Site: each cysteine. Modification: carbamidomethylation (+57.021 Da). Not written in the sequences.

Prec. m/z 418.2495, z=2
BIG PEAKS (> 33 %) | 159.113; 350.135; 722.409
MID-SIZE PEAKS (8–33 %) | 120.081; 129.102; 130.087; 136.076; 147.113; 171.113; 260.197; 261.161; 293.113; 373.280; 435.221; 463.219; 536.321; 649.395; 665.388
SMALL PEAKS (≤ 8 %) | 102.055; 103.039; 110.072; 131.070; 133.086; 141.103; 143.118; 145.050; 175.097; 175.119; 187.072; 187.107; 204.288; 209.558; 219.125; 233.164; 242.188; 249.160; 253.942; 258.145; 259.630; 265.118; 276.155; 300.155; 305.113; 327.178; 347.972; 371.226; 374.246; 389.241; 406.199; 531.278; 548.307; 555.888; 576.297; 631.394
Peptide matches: unassigned

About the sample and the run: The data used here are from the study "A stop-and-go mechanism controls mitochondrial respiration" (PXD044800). The sample comes from Saccharomyces cerevisiae. The sample: material: mitochondria. Peptides were produced with trypsin as the protease. Spectra were acquired on Orbitrap Exploris 480.